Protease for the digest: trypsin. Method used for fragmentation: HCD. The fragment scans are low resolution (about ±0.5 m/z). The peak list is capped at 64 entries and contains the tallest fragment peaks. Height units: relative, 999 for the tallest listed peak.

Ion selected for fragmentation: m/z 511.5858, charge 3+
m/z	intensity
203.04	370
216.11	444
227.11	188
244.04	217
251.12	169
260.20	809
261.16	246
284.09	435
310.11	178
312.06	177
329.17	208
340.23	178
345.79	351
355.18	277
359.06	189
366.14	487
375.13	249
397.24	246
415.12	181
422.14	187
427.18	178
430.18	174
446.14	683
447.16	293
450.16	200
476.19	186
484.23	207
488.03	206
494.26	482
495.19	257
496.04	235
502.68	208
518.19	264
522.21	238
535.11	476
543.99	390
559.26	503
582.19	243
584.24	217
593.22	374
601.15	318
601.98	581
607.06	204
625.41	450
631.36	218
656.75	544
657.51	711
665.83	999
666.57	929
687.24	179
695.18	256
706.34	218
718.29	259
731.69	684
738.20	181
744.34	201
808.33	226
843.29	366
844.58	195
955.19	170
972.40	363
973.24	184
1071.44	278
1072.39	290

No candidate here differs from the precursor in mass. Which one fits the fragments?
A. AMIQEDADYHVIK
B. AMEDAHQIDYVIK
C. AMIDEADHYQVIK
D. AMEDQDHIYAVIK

Option D, AMEDQDHIYAVIK. Match counts for b and y ions: 6 for A, 10 for B, 8 for C and 14 for D.

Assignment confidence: 0.99
Fragment assignments:
203.04 b2
260.20 y2
345.79 b6^2
422.14 y7^2
430.18 y4
488.03 y12^3
543.99 y9^2
593.22 y5
601.15 y10^2
665.83 y11^2
706.34 y6
731.69 y12^2